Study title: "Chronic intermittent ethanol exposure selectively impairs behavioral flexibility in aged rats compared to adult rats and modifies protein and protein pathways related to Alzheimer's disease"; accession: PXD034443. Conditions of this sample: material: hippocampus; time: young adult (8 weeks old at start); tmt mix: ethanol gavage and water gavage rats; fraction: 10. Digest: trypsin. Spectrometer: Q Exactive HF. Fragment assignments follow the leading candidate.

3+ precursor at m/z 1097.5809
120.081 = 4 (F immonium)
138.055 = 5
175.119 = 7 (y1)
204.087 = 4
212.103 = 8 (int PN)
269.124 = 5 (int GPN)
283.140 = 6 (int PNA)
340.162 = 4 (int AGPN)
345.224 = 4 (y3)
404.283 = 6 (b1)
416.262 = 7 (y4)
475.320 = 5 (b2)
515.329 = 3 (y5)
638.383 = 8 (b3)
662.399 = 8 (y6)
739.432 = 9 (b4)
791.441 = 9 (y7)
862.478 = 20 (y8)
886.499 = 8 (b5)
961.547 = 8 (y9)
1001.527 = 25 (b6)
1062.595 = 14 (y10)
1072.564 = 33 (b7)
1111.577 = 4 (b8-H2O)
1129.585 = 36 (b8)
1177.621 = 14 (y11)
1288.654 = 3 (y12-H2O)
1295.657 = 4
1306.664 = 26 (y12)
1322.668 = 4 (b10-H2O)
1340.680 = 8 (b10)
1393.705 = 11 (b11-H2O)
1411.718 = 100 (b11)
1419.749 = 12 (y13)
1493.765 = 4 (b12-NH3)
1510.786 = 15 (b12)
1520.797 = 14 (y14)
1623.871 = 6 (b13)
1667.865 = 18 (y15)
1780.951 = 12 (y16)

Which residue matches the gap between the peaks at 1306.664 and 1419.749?
The gap comes to 113.085. The residue that fits is leucine or isoleucine (L/I), residue mass 113.084.

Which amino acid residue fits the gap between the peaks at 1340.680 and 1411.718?
A difference of 71.038 is observed; it matches alanine (A), residue mass 71.037.

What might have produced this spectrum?
(tmtpro)-VAYTFDAGPNAVIFTLEDTVAEFVAAVR
Estimated probability: 99%
Other contenders: none found

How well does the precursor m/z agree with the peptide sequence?
Computed m/z 1097.5805, giving +0.4 ppm error.

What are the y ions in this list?
y1, y3, y4, y5, y6, y7, y8, y9, y10, y11, y12, y13, y14, y15 and y16.